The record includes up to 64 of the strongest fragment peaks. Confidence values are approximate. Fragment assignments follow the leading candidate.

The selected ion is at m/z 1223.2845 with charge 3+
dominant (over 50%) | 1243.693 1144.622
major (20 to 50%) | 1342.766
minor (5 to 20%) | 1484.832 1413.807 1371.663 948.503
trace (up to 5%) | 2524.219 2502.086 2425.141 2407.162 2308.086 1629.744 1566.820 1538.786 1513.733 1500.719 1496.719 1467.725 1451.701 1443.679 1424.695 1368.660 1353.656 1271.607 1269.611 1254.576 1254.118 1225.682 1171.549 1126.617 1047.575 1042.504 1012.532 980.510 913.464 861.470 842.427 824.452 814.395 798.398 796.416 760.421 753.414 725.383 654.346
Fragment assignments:
760.421	y8
861.470	y9
948.503	y10
1047.575	y11
1144.622	y12
1243.693	y13
1342.766	y14
1413.807	y15
1484.832	y16
814.395	b8
913.464	b9
1042.504	b10
1171.549	b11
1371.663	b13
1500.719	b14
1629.744	b15
2425.141	b24
2524.219	b25
1126.617	y12-18
1225.682	y13-18
1254.576	b12-18
1353.656	b13-18
2308.086	b23-18
2407.162	b24-18
1254.118	b25-17(2+)
Rank 1: AGEAKEEVVEETVEEAAPVSEAAVVPVSTGVAGETVK (90%)
Elemental formula: C157H259N39O61 | Calculated mass: 3666.8364 Da | Bond coverage: 16 of 36 | Organism: Clostridioides difficile | Measured neutral mass: 3666.832 Da | Order not shown by the fragments: A1-V8, T12-V13, A16-E21, G30-K37

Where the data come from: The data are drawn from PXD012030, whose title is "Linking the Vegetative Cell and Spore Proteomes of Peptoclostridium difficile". Organism: Clostridioides difficile 630. Bead-beating lysis, reduction/alkylation, Lys-C/trypsin digestion, C18 desalting, ZIC-HILIC fractionation into 10 fractions; nanoLC C18 (120 min gradient) on Apex Ultra 7 T FT-ICR, data-dependent MS/MS; 15N metabolic labelling of vegetative cells. Sample details: strain: 630; method: 15N metabolic labelling; ZIC-HILIC fractionation; nanoLC FT-ICR MS/MS. The proteins had been digested by trypsin.